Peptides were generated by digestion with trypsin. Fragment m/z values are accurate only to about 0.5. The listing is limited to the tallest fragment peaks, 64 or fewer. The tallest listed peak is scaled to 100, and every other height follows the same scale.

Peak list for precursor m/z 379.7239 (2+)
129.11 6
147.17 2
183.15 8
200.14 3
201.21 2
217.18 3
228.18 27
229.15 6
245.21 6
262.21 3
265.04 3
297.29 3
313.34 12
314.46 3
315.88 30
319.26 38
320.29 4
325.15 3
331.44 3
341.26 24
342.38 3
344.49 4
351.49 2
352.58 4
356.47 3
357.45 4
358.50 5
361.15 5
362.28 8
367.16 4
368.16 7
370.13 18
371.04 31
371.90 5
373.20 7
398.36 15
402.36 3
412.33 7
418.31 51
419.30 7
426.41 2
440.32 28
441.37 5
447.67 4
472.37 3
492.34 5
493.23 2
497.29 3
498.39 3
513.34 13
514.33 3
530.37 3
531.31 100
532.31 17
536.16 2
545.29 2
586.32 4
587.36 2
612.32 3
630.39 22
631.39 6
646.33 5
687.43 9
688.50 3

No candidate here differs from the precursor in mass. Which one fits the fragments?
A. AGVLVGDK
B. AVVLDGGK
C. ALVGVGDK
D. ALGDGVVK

(A)
For the b and y ions, the match counts are 15 for A, 6 for B, 10 for C and 8 for D.

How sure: 0.99
Peaks accounted for:
y1	147.17
y2	262.21
y3	319.26
y4	418.31
y5	531.31
y6	630.39
y6 2+	315.88
y7	687.43
b3	228.18
b4	341.26
b5	440.32
b6	497.29
b7	612.32
y5-H2O	513.34
a3	200.14
precursor-H2O 2+	371.04
y4 isotope	419.30
b5 isotope	441.37
y5 isotope	532.31
y6 isotope	631.39
y7 isotope	688.50